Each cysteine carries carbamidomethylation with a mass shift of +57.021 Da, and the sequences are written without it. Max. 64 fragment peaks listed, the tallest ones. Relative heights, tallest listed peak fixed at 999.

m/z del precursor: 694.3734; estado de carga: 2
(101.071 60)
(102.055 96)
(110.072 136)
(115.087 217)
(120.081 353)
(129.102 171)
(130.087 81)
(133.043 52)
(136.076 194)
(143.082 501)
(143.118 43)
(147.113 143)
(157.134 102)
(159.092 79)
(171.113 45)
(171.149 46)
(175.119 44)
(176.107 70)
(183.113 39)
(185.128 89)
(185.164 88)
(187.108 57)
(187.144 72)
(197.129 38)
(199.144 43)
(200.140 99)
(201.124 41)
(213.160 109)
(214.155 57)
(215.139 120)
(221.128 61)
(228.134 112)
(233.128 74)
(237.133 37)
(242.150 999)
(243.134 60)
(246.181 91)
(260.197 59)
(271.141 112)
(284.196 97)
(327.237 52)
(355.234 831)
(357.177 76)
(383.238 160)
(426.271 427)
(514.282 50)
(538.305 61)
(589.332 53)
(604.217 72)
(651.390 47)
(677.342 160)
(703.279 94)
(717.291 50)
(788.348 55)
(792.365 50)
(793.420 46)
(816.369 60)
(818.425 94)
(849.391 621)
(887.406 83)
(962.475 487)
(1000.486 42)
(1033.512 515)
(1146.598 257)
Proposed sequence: [Carbamyl]-VVLALGDYMHVK
Confidence in the match: 90%
Formula: C63H102N16O17S | Error: -0.5 ppm | Share of listed intensity explained: 73% | Backbone bonds with an ion: 11 of 11 | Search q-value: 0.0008 | Taxon: Nematostella vectensis | Precursor neutral mass: 1386.732 Da
Identified fragments:
(101.071 60) ?
(102.055 96) ?
(110.072 136) imm H
(115.087 217) a1
(120.081 353) ?
(129.102 171) y1-H2O
(130.087 81) y1-NH3
(133.043 52) ?
(136.076 194) imm Y
(143.082 501) b1
(143.118 43) int LG-CO
(147.113 143) y1
(157.134 102) int LA-CO
(159.092 79) ?
(171.113 45) int LG
(171.149 46) ?
(175.119 44) ?
(176.107 70) ?
(183.113 39) ?
(185.128 89) int LA
(185.164 88) int VL-CO
(187.108 57) ?
(187.144 72) ?
(197.129 38) ?
(199.144 43) ?
(200.140 99) ?
(201.124 41) ?
(213.160 109) int VL
(214.155 57) a2
(215.139 120) ?
(221.128 61) ?
(228.134 112) ?
(233.128 74) ?
(237.133 37) int HV
(242.150 999) b2
(243.134 60) ?
(246.181 91) y2
(260.197 59) ?
(271.141 112) ?
(284.196 97) int VLA
(327.237 52) a3
(355.234 831) b3
(357.177 76) int ALGD
(383.238 160) y3
(426.271 427) b4
(514.282 50) y4
(538.305 61) ?
(589.332 53) ?
(604.217 72) ?
(651.390 47) ?
(677.342 160) y5
(703.279 94) ?
(717.291 50) ?
(788.348 55) ?
(792.365 50) y6
(793.420 46) ?
(816.369 60) ?
(818.425 94) ?
(849.391 621) y7
(887.406 83) ?
(962.475 487) y8
(1000.486 42) ?
(1033.512 515) y9
(1146.598 257) y10

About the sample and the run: Origin (species): Nematostella vectensis. Proteins were proteolysed with trypsin. Data acquired on Q Exactive. Processing: isotope clusters collapsed and converted to charge 1; other peaks left as measured.